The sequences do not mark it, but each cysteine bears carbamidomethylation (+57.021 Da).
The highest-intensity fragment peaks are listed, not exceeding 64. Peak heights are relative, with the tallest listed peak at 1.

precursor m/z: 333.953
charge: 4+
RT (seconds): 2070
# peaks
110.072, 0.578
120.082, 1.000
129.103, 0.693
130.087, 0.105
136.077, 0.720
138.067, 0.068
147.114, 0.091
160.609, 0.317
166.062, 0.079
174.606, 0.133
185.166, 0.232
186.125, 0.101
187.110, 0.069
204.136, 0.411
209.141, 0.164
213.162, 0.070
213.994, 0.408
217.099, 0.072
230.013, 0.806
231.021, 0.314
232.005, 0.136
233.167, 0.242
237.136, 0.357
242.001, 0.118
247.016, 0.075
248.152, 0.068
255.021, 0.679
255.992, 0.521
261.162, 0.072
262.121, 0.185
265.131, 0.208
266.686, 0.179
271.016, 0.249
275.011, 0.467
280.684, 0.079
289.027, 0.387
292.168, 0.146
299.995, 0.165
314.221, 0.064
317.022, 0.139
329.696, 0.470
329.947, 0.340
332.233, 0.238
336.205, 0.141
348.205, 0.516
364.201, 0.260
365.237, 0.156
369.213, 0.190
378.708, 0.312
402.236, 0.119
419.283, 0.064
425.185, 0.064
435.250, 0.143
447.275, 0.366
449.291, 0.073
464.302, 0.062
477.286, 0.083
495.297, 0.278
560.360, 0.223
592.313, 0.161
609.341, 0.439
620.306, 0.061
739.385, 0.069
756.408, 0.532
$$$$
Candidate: KVHVIFNYKGK
ID confidence: 0.99
Molecular formula: C64H101N17O14 | Calculated mass: 1331.7714 Da | Intensity explained: 64% | Protein's organism: Homo sapiens | Order not fixed by the main ion series: H3-V4
Annotation: 110.072 is imm. H; 120.082 is imm. F; 129.103 is y1-H2O+; 130.087 is y1-NH3+; 136.077 is imm. Y; 147.114 is y1+; 174.606 is b3-NH3++; 185.166 is internal VI-CO; 186.125 is y2-H2O+; 187.110 is y2-NH3+; 204.136 is y2+; 209.141 is internal VH-CO; 213.162 is internal VI; 233.167 is internal IF-CO; 237.136 is internal VH; 248.152 is y4++; 261.162 is internal IF; 262.121 is internal FN; 280.684 is b5-NH3++; 292.168 is internal YK; 314.221 is y3-H2O+; 329.696 is precursor-NH3++++; 329.947 is precursor-NH3++++ 13C; 332.233 is y3+; 336.205 is internal VHV; 348.205 is b3-NH3+; 369.213 is y9+++; 378.708 is y6++; 402.236 is y10+++; 425.185 is internal FNY; 435.250 is y7++; 447.275 is b4-NH3+; 449.291 is internal VHVI; 464.302 is b4+; 477.286 is y4-H2O+; 495.297 is y4+; 560.360 is b5-NH3+; 592.313 is y5-NH3+; 609.341 is y5+; 739.385 is y6-NH3+; 756.408 is y6+

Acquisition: Organism(s): Homo sapiens. Protein cleavage by trypsin. The peptide ions were fragmented by HCD.